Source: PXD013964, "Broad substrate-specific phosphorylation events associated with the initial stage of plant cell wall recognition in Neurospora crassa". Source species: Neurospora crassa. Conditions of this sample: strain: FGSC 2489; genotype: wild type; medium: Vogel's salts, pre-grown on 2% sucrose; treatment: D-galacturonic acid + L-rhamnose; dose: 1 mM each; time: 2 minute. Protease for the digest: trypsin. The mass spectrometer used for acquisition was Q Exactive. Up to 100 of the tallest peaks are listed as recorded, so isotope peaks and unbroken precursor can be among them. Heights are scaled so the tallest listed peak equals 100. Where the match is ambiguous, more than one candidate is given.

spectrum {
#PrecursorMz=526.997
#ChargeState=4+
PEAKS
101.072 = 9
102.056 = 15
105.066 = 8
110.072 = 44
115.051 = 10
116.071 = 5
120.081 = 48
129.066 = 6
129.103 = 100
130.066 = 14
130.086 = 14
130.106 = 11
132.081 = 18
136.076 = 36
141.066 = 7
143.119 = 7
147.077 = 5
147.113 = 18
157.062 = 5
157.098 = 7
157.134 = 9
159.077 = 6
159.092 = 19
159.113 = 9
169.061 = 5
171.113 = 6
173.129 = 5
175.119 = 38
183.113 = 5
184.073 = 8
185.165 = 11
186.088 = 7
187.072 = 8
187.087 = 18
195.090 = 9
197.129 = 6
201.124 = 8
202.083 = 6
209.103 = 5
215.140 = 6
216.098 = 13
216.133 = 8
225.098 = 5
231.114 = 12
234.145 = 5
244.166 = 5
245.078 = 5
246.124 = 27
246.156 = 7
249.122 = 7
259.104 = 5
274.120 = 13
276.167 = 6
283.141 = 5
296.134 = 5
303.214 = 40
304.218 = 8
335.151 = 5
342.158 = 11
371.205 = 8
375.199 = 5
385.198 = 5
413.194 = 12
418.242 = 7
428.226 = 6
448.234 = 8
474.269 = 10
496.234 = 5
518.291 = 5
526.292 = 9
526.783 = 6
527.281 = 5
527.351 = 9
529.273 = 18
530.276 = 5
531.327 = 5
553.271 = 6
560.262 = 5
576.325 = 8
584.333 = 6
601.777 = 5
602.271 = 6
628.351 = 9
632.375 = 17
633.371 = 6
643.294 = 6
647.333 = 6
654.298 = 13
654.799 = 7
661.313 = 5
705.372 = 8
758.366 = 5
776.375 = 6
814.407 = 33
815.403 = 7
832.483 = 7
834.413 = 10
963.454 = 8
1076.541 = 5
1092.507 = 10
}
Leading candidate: FGHAFTADSGNSVGEVTGHSK - very high, 99%
Chemical formula: C90H133N27O32 | Matched intensity: 38% | Bond coverage: 10 of 20 | Organism: Neurospora crassa | Measured neutral mass: 2103.959 Da | Order not shown by the fragments: F1-H3, A7-V13, G14-V16
Peak assignments:
mz,ion
129.103,y1-18
120.081,immonium F
110.072,immonium H
814.407,y8
529.273,y5
147.113,y1
187.087,b2-18
102.056,immonium E
130.086,y1-17
413.194,b4
342.158,b3
130.106,y1-18 isotope
448.234,y9-18^2+
371.205,y3
216.133,y2-18
815.403,y8 isotope
428.226,y4
643.294,b6-18
259.104,internal SGN
234.145,y2
530.276,y5 isotope
296.134,internal TGH
385.198,a4
560.262,b5
661.313,b6